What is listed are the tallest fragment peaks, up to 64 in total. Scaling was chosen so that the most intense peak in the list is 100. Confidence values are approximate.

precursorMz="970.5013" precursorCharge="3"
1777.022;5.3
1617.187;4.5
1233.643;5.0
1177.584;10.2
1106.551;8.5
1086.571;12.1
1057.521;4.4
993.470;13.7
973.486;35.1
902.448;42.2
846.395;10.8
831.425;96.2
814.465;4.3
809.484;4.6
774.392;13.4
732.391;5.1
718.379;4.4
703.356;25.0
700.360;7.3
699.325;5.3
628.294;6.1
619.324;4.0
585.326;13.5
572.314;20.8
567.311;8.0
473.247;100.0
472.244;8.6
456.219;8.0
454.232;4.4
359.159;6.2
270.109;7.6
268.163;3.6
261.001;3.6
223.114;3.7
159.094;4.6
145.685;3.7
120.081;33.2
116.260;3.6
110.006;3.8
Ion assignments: y4 473.247 | y8 831.425 | y9 902.448 | y10 973.486 | immonium F 120.081 | y6 703.356 | y5 572.314 | b6 585.326 | y7 774.392 | y11 1086.571 | b5 472.244 | y4-NH3 456.219 | b6-H2O 567.311 | int(PGD) 270.109 | b7 732.391 | y12 1233.643 | b5-H2O 454.232 | b3-H2O 268.163
Shortlist:
- LTAADIFVPGDISSAAFFLAAGAMVPNSR | very likely
Chemical formula: C132H205N33O39S; Calculated mass: 2908.4793 Da; Explained intensity: 78%; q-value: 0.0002; Protein match: 3-phosphoshikimate 1-carboxyvinyltransferase (aroA, P20691); Residues: 220-248; Taxon: Bacillus subtilis; Observed mass: 2908.482 Da; Order taken from the database: L1-D5, V8-F17, P26-R29

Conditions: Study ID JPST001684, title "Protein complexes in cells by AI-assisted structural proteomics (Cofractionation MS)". Source organism: Bacillus subtilis subsp. subtilis str. 168. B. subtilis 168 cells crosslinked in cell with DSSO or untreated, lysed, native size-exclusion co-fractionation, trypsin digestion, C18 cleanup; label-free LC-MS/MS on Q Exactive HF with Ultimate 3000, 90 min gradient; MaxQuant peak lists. Conditions of this sample: strain: 168. Protease used: trypsin.